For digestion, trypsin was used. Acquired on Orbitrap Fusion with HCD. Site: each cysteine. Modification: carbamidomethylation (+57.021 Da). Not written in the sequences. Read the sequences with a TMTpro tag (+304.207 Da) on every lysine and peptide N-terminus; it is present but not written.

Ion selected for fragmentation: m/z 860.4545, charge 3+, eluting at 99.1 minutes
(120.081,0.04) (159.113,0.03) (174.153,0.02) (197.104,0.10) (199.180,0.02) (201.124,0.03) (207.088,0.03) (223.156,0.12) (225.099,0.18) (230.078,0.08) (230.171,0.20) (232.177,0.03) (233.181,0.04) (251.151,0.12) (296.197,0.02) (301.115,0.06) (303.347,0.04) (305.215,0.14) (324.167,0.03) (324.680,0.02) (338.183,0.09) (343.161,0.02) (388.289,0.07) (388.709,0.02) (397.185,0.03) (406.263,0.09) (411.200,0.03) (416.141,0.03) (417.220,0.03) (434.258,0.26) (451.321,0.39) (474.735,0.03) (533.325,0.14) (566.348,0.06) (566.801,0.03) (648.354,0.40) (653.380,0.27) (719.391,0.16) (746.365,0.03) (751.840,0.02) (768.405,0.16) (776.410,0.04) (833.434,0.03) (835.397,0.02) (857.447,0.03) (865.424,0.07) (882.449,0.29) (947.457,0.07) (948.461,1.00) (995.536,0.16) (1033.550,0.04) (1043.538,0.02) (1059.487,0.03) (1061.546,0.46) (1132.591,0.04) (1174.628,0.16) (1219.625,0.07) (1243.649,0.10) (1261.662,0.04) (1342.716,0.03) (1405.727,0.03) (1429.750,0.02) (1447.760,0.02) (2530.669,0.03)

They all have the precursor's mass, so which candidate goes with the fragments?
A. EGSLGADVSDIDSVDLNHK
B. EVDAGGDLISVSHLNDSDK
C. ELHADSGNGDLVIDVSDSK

Choice B (EVDAGGDLISVSHLNDSDK).

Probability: 99%
Fragment ions:
b7	948.46
b8	1061.55
b3	648.35
y1	451.32
y5	882.45
y3	653.38
b1	434.26
SH internal	225.10
y6	995.54
b4	719.39
b9	1174.63
y4	768.41
b2	533.33
whole tag	305.22
HL-CO internal	223.16
HL internal	251.15
b10-H2O	1243.65
SH-CO internal	197.10
a1	406.26
SHL internal	338.18
ND internal	230.08
y5-NH3	865.42
y8	1219.63
DAGG internal	301.12
y2	566.35
b5	776.41
b10	1261.66
y7	1132.59
a8	1033.55
IS internal	201.12
VSH internal	324.17
SH-H2O internal	207.09
b11-H2O	1342.72
y7^2+	566.80
y10	1405.73
b6	833.43
SVSH internal	411.20
LND internal	343.16
b12-H2O	1429.75
b8-H2O	1043.54
b12	1447.76